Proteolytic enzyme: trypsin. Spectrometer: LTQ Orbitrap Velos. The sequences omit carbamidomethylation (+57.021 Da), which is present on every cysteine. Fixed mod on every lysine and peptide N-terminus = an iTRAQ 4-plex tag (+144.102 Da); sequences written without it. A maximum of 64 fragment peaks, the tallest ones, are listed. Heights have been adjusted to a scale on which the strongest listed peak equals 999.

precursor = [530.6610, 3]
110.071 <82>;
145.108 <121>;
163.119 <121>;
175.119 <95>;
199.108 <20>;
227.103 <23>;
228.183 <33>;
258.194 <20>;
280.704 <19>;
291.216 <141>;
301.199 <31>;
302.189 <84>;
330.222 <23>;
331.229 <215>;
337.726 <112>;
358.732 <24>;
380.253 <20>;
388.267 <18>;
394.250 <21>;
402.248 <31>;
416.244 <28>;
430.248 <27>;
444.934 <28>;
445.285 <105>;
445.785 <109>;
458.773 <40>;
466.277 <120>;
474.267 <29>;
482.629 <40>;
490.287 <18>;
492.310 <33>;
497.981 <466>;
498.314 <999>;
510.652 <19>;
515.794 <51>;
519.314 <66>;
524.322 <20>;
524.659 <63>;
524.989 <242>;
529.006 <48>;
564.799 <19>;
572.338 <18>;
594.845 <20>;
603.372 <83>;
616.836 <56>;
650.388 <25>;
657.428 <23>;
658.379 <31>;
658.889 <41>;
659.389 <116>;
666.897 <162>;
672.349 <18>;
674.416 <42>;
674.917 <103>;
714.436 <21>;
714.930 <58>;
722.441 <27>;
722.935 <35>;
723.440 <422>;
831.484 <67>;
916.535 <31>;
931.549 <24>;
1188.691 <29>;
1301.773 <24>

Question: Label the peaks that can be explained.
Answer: y1 +K = 291.216 | y3(2+) +LR = 280.704 | y4(2+) +N = 337.726 | y5(2+) +E = 402.248 | y7 +GA = 931.549 | y7(2+) = 466.277 | y9(2+) +KE = 666.897 | y9(3+) = 444.934 | b1 +I = 258.194 | b3(2+) +KE = 330.222 | b4(2+) +G = 358.732 | b5(2+) +A = 394.250 | b6 +E = 916.535 | b6(2+) = 458.773 | b7(2+) +N = 515.794 | b8(2+) +L = 572.338 | b9(2+) +R = 650.388 | y9-NH3(2+) = 658.379 | precursor-H2O(3+) = 524.659 | precursor-NH3(3+) = 524.989 | tag ion = 145.108

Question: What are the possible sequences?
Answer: IKEGAENLRK
Reliability: 99%